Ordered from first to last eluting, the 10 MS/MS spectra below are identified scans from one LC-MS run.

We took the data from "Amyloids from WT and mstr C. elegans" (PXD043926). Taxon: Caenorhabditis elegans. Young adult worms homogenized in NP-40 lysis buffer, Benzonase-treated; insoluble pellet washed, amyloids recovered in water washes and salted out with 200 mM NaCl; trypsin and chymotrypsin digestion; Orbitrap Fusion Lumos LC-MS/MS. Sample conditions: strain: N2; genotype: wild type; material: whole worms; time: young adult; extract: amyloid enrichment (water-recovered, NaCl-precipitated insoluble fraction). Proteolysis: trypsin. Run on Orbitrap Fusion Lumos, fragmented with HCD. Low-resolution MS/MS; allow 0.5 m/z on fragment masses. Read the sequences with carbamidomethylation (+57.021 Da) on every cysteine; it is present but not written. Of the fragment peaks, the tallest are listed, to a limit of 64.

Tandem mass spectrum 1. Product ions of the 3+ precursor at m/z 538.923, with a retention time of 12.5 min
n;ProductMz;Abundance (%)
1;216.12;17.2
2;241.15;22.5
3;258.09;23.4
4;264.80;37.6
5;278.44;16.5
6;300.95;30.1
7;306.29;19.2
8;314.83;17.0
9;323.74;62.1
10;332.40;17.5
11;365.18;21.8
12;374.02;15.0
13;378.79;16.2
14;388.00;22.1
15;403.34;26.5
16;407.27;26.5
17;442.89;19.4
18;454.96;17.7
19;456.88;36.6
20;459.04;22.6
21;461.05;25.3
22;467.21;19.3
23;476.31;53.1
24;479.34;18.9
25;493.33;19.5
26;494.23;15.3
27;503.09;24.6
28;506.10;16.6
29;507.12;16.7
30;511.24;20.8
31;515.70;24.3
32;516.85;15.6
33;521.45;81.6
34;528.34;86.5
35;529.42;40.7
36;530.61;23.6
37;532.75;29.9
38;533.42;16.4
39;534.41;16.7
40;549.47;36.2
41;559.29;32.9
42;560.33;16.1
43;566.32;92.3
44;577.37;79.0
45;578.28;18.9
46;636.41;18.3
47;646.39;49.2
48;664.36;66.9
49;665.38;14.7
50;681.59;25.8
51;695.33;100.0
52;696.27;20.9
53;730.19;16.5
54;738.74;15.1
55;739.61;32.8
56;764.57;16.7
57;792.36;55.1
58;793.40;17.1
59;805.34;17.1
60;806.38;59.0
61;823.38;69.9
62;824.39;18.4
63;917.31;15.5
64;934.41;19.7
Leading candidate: TRFATSQQESNSMK - 99%
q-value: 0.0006; From protein: Vitellogenin-6 (vit-6, P18948); Residues: 85-98
Ions assigned: 365.18 [y3]; 479.34 [y4]; 566.32 [y5]; 695.33 [y6]; 823.38 [y7]; 258.09 [b2]; 577.37 [b5]; 664.36 [b6]; 792.36 [b7]; 461.05 [b8^2]; 934.41 [y8-NH3]; 241.15 [b2-NH3]; 559.29 [b5-H2O]; 646.39 [b6-H2O]; 636.41 [a6]; 476.31 [b4 or y8^2]; 578.28 [b5 M+1]; 665.38 [b6 M+1]; 696.27 [y6 M+1]; 793.40 [b7 M+1]; 824.39 [y7 M+1]

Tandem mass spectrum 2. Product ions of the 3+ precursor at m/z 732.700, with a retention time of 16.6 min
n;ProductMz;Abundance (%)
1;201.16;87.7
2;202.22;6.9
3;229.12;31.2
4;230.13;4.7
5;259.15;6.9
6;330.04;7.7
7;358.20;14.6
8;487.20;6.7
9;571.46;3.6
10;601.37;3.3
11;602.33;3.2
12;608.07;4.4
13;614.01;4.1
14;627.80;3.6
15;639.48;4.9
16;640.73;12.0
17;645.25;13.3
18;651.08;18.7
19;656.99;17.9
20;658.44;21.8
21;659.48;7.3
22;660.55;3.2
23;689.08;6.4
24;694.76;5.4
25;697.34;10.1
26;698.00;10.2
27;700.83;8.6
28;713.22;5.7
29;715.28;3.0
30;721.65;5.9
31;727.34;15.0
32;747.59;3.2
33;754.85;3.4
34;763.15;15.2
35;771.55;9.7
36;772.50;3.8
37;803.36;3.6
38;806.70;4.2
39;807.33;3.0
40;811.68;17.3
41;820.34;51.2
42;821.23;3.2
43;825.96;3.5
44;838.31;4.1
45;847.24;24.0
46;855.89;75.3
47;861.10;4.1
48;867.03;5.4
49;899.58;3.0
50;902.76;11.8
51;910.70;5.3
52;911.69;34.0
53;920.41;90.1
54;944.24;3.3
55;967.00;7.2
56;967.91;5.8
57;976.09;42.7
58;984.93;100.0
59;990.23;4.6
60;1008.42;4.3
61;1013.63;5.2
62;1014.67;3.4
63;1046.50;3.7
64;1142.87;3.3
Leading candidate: DLEEANMNHENQLGGLRKK - 99%
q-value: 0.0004; From protein: Myosin-4 (unc-54, P02566); Residues: 1186-1204
Ions assigned: 601.37 [y5]; 658.44 [y6]; 771.55 [y7]; 899.58 [y8]; 1013.63 [y9]; 1142.87 [y10]; 697.34 [y12^2]; 763.15 [y13^2]; 820.34 [y14^2]; 855.89 [y15^2]; 920.41 [y16^2]; 984.93 [y17^2]; 656.99 [y17^3]; 229.12 [b2]; 358.20 [b3]; 487.20 [b4]; 803.36 [b7]; 713.22 [b12^2]; 201.16 [a2]; 659.48 [y6 M+1]; 772.50 [y7 M+1]; 1014.67 [y9 M+1]

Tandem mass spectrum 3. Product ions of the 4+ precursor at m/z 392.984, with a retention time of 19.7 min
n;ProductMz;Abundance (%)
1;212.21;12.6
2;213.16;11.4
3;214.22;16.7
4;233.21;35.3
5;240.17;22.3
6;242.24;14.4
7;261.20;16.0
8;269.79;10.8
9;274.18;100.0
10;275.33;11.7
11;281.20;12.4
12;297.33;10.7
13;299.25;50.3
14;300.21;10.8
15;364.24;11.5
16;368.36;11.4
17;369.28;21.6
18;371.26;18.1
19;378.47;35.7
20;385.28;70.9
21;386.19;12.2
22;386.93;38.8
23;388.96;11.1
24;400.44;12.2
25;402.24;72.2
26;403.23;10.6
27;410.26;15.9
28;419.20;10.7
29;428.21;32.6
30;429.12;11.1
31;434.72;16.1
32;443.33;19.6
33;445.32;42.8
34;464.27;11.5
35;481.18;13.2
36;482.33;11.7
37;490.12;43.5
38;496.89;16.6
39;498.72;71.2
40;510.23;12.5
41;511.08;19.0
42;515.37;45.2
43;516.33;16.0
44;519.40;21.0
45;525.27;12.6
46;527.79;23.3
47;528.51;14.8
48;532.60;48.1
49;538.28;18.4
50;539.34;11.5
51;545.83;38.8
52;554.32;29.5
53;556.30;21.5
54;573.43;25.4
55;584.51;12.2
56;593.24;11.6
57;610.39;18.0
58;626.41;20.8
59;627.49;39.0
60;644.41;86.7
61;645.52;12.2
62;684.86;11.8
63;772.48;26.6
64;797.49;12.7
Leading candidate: KGLEQQLKEIQVR - 99%
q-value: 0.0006; From protein: Myosin-4 (unc-54, P02566); Residues: 1793-1805
Ions assigned: 274.18 [y2]; 402.24 [y3]; 515.37 [y4]; 644.41 [y5]; 772.48 [y6]; 386.93 [y6^2]; 443.33 [y7^2]; 299.25 [b3]; 428.21 [b4]; 556.30 [b5]; 797.49 [b7]; 527.79 [b9^2]; 584.51 [b10^2]; 626.41 [y5-H2O]; 281.20 [b3-H2O]; 410.26 [b4-H2O]; 538.28 [b5-H2O]; 403.23 [y3 M+1]; 429.12 [b4 M+1]; 516.33 [y4 M+1]; 645.52 [y5 M+1]

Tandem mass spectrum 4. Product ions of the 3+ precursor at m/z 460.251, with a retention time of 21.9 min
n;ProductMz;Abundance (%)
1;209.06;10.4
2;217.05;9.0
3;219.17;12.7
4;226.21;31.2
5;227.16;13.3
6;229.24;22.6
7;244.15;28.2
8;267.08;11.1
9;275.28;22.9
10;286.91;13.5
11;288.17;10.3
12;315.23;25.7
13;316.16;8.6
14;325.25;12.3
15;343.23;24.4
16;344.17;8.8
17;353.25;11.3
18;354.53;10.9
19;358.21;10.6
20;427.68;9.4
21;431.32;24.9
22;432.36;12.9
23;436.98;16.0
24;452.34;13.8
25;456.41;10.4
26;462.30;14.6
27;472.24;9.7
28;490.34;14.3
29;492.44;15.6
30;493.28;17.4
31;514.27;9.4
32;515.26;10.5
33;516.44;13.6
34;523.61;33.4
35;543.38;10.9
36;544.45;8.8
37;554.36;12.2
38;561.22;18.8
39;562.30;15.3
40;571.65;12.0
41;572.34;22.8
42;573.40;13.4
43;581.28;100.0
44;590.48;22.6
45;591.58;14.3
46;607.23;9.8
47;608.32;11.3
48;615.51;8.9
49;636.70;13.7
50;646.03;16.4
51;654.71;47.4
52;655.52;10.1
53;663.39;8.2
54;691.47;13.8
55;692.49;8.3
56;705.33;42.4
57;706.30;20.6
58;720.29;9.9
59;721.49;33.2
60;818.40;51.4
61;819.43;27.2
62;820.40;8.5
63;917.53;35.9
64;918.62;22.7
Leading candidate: AFDKVIDEWKK - 99%
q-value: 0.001; From protein: Myosin-2 (myo-2, P12845); Residues: 1464-1474
Ions assigned: 275.28 [y2]; 590.48 [y4]; 705.33 [y5]; 353.25 [y5^2]; 818.40 [y6]; 917.53 [y7]; 523.61 [y8^2]; 581.28 [y9^2]; 654.71 [y10^2]; 219.17 [b2]; 462.30 [b4]; 561.22 [b5]; 706.30 [y5 M+1]; 819.43 [y6 M+1]

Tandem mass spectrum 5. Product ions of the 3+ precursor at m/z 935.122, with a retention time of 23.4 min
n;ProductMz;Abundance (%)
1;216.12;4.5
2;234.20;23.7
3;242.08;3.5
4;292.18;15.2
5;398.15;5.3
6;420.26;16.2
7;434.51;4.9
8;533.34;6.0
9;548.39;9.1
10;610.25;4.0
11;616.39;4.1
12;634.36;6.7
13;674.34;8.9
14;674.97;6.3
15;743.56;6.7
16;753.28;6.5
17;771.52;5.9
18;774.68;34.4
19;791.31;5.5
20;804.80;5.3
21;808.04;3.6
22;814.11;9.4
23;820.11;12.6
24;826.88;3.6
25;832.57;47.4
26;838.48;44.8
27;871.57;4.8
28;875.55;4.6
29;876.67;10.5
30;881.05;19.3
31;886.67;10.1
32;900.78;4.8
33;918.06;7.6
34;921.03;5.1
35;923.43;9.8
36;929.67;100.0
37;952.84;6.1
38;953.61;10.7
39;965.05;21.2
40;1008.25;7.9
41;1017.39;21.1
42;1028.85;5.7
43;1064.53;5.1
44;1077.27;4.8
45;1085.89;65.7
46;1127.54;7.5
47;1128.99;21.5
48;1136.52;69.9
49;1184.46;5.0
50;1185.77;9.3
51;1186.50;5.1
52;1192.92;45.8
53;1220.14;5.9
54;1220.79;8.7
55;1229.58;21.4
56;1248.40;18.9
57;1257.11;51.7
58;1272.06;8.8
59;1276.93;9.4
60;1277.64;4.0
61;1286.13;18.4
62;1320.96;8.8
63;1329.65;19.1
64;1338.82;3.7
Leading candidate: YKQLTHQLEDAEERADQAENSLSK - 99%
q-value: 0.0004; From protein: Myosin-4 (unc-54, P02566); Residues: 1905-1928
Ions assigned: 234.20 [y2]; 548.39 [y5]; 876.67 [y8]; 674.34 [y12^2]; 774.68 [y14^2]; 1017.39 [y18^2]; 1085.89 [y19^2]; 1136.52 [y20^2]; 1192.92 [y21^2]; 838.48 [y22^3]; 1320.96 [y23^2]; 292.18 [b2]; 420.26 [b3]; 533.34 [b4]; 634.36 [b5]; 771.52 [b6]; 1128.99 [b19^2]; 1185.77 [b20^2]; 820.11 [b21^3]; 886.67 [b23^3]; 216.12 [y2-H2O]; 616.39 [b5-H2O]; 1220.14 [b21-H2O^2]; 1276.93 [b22-H2O^2]

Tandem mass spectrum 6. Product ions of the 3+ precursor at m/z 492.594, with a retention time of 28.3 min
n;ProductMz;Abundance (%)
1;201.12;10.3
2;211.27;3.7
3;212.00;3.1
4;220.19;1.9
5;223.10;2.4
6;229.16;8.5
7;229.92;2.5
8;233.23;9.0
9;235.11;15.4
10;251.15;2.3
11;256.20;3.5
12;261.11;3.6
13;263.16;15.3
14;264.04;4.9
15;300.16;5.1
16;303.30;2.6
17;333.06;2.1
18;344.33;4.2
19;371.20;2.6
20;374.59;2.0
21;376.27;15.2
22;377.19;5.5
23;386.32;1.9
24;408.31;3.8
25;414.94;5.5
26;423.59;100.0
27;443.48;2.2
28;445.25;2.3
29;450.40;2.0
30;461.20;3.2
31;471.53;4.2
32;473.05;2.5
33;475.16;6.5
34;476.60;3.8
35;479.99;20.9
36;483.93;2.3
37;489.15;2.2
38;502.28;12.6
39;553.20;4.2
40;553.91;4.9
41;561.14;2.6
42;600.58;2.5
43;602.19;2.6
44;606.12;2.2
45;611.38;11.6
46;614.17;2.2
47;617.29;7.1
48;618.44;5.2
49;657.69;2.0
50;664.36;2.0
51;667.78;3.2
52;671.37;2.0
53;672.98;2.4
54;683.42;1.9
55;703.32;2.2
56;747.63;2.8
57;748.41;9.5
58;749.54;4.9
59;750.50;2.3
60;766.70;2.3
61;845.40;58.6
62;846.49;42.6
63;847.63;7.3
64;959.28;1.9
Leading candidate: AALDFLPMDQAKR - 99%
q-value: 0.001; From protein: UDP-Glucose Glycoprotein glucosylTransferase (uggt-1, Q9GPA0); Residues: 770-782
Ions assigned: 303.30 [y2]; 502.28 [y4]; 617.29 [y5]; 748.41 [y6]; 845.40 [y7]; 423.59 [y7^2]; 479.99 [y8^2]; 256.20 [b3]; 371.20 [b4]; 749.54 [y6 M+1]

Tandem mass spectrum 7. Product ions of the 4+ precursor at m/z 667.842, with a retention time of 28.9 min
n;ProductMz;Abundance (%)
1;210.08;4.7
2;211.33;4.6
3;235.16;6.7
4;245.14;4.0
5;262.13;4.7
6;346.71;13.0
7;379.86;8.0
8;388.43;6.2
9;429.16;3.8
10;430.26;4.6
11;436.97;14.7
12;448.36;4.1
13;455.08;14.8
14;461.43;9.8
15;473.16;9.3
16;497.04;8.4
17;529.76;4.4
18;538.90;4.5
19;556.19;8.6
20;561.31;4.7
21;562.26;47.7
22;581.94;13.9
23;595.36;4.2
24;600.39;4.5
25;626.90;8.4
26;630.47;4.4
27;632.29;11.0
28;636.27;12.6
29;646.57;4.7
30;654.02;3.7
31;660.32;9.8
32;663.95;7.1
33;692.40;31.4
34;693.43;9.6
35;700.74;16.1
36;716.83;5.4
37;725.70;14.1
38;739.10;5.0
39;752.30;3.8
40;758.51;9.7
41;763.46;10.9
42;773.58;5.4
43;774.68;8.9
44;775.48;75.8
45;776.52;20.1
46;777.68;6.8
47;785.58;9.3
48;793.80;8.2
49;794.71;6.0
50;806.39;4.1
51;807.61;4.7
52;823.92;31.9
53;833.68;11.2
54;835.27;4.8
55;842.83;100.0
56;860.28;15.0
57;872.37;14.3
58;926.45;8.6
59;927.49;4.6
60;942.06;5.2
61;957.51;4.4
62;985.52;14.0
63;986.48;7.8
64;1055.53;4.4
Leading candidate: RQLYVDPIPHSLGHEYAPFWSR - 99%
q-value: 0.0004; From protein: Uncharacterized protein (tag-18, Q22508); Residues: 87-108
Ions assigned: 262.13 [y2]; 448.36 [y3]; 595.36 [y4]; 692.40 [y5]; 346.71 [y5^2]; 763.46 [y6]; 926.45 [y7]; 1055.53 [y8]; 455.08 [y11^3]; 725.70 [y12^2]; 793.80 [y13^2]; 842.83 [y14^2]; 562.26 [y14^3]; 561.31 [b4]; 660.32 [b5]; 775.48 [b6]; 388.43 [b6^2]; 436.97 [b7^2]; 985.52 [b8]; 739.10 [b13^2]; 807.61 [b14^2]; 581.94 [b15^3]; 636.27 [b16^3]; 245.14 [y2-NH3]; 430.26 [y3-H2O]; 758.51 [b6-NH3]; 632.29 [y16^3 or a5]; 872.37 [b7 or b15^2]; 693.43 [y5 M+1]; 776.52 [b6 M+1]; 927.49 [y7 M+1]; 986.48 [b8 M+1]

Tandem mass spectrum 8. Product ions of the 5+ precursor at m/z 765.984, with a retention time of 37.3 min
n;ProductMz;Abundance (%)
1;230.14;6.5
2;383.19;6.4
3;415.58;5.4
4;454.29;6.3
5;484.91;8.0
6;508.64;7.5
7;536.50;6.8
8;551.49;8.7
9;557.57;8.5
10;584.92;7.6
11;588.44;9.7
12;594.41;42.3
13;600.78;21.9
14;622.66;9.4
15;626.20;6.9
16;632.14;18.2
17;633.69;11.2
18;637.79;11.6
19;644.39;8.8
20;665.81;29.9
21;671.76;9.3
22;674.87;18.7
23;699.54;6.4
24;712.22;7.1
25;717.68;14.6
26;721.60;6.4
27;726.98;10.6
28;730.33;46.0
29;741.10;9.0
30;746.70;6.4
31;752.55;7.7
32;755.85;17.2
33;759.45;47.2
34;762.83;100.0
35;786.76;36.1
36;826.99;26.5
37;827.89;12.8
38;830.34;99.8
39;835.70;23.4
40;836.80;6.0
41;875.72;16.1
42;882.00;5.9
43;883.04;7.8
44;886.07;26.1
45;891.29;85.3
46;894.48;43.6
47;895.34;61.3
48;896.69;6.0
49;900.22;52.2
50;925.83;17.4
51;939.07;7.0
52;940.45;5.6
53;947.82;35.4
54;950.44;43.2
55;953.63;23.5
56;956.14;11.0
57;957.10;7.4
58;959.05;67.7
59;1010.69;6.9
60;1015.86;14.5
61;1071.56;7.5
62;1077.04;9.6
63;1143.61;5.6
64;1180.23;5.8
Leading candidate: QTVAAQAKNYQHEAEQLQESLEEEIEGKNEILR - 90%
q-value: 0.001; From protein: Myosin-4 (unc-54, P02566); Residues: 1336-1368
Ions assigned: 644.39 [y5]; 1071.56 [y9]; 536.50 [y9^2]; 600.78 [y10^2]; 1143.61 [y19^2]; 230.14 [b2]; 835.70 [b15^2]; 956.14 [b17^2]; 637.79 [b17^3]; 940.45 [y8-H2O]; 454.29 [b5-NH3]; 786.76 [y20^3 or y13^2]; 894.48 [b9-H2O or y15^2]

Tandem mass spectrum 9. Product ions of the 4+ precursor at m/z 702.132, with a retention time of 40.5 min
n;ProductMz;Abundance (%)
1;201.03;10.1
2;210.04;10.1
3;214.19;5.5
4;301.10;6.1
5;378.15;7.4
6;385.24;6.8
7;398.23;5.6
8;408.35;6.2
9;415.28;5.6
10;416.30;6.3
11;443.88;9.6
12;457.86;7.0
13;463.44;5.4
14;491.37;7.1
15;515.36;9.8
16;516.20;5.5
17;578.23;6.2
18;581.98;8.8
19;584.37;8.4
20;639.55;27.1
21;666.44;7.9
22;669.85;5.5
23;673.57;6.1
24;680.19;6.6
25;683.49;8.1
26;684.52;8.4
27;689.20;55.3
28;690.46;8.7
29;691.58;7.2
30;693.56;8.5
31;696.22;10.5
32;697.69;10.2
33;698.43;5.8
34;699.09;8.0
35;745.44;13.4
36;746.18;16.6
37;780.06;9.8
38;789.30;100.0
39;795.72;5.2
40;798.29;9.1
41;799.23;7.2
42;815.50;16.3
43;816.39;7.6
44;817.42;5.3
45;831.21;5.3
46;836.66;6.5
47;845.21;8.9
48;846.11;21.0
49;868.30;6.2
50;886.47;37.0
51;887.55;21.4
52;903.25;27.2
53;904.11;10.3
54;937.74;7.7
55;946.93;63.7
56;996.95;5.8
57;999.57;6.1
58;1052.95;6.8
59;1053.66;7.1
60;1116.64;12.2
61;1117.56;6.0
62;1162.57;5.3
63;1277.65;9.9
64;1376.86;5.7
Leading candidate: WSLQSVNVSDISLVDYIPVKEKSAK - 99%
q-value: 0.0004; From protein: Small ribosomal subunit protein uS7 (rps-5, P49041); Residues: 29-53
Ions assigned: 690.46 [y6]; 886.47 [y8]; 443.88 [y8^2]; 999.57 [y9]; 1162.57 [y10]; 581.98 [y10^2]; 1277.65 [y11]; 639.55 [y11^2]; 1376.86 [y12]; 689.20 [y12^2]; 745.44 [y13^2]; 903.25 [y16^2]; 946.93 [y17^2]; 515.36 [b4]; 815.50 [b7]; 1116.64 [b10]; 201.03 [y2-NH3]; 415.28 [y4-H2O]; 416.30 [y4-NH3]; 780.06 [y14-H2O^2]; 836.66 [y15-H2O^2]; 937.74 [y17-H2O^2]; 584.37 [b5-H2O]; 683.49 [b6-H2O]; 684.52 [b6-NH3]; 798.29 [b7-NH3]; 789.30 [y14^2 or y7]; 845.21 [y23^3 or y15^2]; 697.69 [p-H2O^4]; 816.39 [b7 M+1]; 887.55 [y8 M+1]; 1117.56 [b10 M+1]

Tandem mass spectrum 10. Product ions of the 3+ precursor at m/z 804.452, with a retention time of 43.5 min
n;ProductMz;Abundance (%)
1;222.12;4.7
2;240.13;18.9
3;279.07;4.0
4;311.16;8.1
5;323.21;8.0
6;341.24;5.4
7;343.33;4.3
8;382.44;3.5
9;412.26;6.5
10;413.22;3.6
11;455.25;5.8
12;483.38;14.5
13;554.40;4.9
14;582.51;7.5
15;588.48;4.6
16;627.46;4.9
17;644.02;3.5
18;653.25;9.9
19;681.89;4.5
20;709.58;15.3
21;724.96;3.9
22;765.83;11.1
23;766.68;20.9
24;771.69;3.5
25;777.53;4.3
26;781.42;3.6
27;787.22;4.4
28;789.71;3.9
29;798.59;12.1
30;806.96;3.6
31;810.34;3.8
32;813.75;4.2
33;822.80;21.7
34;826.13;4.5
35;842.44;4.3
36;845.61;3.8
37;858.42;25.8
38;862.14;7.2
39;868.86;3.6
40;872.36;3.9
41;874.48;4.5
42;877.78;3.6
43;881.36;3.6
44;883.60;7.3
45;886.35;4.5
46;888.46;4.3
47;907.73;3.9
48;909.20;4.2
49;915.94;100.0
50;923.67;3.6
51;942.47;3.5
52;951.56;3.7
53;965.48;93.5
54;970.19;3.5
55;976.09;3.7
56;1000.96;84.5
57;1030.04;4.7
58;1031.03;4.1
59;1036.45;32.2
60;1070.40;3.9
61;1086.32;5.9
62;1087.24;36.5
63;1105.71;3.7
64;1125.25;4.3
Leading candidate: [-17.0265]-QKTAAVDALLIEQFNTGRLLAR - 99%
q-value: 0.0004; From protein: Small ribosomal subunit protein eS8 (rps-8, P48156); Residues: 153-174
Ions assigned: 653.25 [y11^2]; 709.58 [y12^2]; 765.83 [y13^2]; 822.80 [y14^2]; 858.42 [y15^2]; 915.94 [y16^2]; 965.48 [y17^2]; 1000.96 [y18^2]; 1036.45 [y19^2]; 240.13 [b2]; 412.26 [b4]; 483.38 [b5]; 582.51 [b6]; 323.21 [b3-H2O]; 798.59 [p-H2O^3]